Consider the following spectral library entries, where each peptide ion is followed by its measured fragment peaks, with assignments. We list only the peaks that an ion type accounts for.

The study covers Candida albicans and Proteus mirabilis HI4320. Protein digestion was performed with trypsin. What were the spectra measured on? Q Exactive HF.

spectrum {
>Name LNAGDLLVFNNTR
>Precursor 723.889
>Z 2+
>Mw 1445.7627
# m/e  Abund  label
120.0808  236  F immonium
158.0924  214  y1-NH3
175.1189  554  y1
186.0878  244  int(NA)
200.1403  188  a2
211.1077  212  b2-NH3
228.1345  793  b2
244.0912  156  int(AGD)
299.1727  133  b3
357.1799  124  int(AGDL)
358.1352  152  int(NAGD)
454.1923  311  b5-NH3
504.2510  203  y4
651.3214  790  y5
750.3898  999  y6
863.4742  807  y7
976.5569  474  y8
1091.5851  122  y9
1148.6028  319  y10
1219.6451  268  y11
}
Confidence: 0.99

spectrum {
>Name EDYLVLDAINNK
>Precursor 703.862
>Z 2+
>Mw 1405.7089
# m/e  Abund  label
129.1022  176  y1-H2O
136.0756  999  Y immonium
147.1128  56  y1
157.1330  39  int(AI-CO)
185.1279  29  int(AI)
185.1648  114  int(LV-CO)
201.1227  35  int(LD-CO)
213.1596  98  int(LV)
217.0810  88  a2
227.0658  172  b2-H2O
228.1348  45  int(IN)
229.0929  50  int(NN)
229.1183  106  int(LD)
244.1288  67  y2-NH3
245.0766  551  b2
249.1594  139  int(YL-CO)
251.1013  54  int(DY-CO)
261.1553  150  y2
277.1544  104  int(YL)
279.0978  67  int(DY)
300.1550  265  int(LDA)
328.1859  87  int(VLD)
358.1721  150  y3-NH3
375.1984  384  y3
390.1288  129  b3-H2O
392.1816  45  int(DYL)
399.2241  130  int(VLDA)
408.1397  330  b3
413.2426  45  int(LDAI)
414.1960  40  int(DAIN)
471.2567  29  y4-NH3
488.2824  106  y4
493.2277  42  a4
503.2149  62  b4-H2O
521.2240  64  b4
542.2974  33  y5-NH3
559.3194  164  y5
657.3179  33  y6-NH3
674.3457  144  y6
770.4078  38  y7-NH3
787.4301  244  y7
886.4976  142  y8
999.5831  45  y9
}
Confidence: 0.99

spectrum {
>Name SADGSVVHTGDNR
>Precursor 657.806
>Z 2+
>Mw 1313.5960
# m/e  Abund  label
131.0818  451  a2
158.0936  81  y1-NH3
159.0758  185  b2
175.1186  263  y1
237.1336  141  int(VH)
272.1337  152  y2-NH3
274.1024  108  b3
289.1615  999  y2
400.1460  168  b5-H2O
411.1582  150  int(HTGD)
418.1535  83  b5
461.2111  151  y4
562.2592  319  y5
699.3146  608  y6
798.3766  451  y7
897.4553  137  y8
984.4785  107  y9
}
Confidence: 0.99

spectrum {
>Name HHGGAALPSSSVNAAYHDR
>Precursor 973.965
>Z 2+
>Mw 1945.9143
# m/e  Abund  label
136.0757  45  Y immonium
175.1187  292  y1
195.0875  101  int(HG)
247.1297  189  a2
252.1086  54  int(HGG)
257.1233  41  int(NAA)
275.1246  999  b2
290.1454  40  y2
314.1354  281  b3-H2O
323.1445  110  int(HGGA)
332.1441  42  b3
389.1674  37  b4
410.1784  52  y3-NH3
427.2042  54  y3
460.2024  87  b5
503.2474  72  a6
513.2326  35  b6-H2O
531.2413  183  b6
590.2708  58  y4
616.3292  132  a7
626.3118  63  b7-H2O
644.3270  205  b7
661.3005  56  y5
846.3795  52  y7
905.4382  58  y18²⁺
1206.5358  34  y11
1285.5929  36  y12-H2O
1286.5588  67  y12-NH3
1303.5979  663  y12
1416.6968  93  y13
1487.7102  88  y14
1655.7717  65  y17-NH3
1672.8044  371  y17
}
Confidence: 0.99

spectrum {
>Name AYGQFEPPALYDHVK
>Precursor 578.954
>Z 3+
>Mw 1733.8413
# m/e  Abund  label
120.0811  337  F immonium
129.1023  164  y1-H2O
136.0759  999  Y immonium
141.1017  106  int(PA-CO)
147.1126  135  y1
169.0974  45  int(PA)
186.0872  241  int(GQ)
207.1132  492  a2
209.1378  53  int(HV-CO)
235.1061  83  b2
237.1349  54  int(HV)
282.1840  50  int(PAL)
349.1530  71  int(YGQ)
383.2403  97  y3
416.1552  96  int(YDH)
498.2737  75  y4
657.3231  73  int(PPALYD)
661.3307  89  y5
697.3329  91  int(PALYDH)
774.4153  65  y6
845.4475  102  y7
942.5048  100  y8
1039.5548  65  y9
}
Confidence: 0.99

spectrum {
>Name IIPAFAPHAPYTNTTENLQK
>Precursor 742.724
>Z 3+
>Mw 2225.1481
# m/e  Abund  label
120.0811  350  F immonium
129.1028  401  y1-H2O
130.0862  256  y1-NH3
136.0755  357  Y immonium
147.1129  303  y1
199.1807  999  a2
227.1754  215  b2
257.1623  163  y2-H2O
258.1444  299  y2-NH3
275.1721  195  y2
306.1577  348  int(APH)
316.1669  355  int(PAF)
356.1945  107  int(NLQ)
371.2285  281  y3-NH3
377.1913  94  int(APHA)
387.2019  318  int(PAFA)
388.2549  96  y3
484.2567  202  int(PAFAP)
502.2968  205  y4
621.3127  197  int(PAFAPH)
732.3937  171  y6
833.4290  157  y7
947.4841  105  y8
1048.5156  129  y9
1308.6355  417  y11
1613.7627  93  y14
}
Confidence: 0.99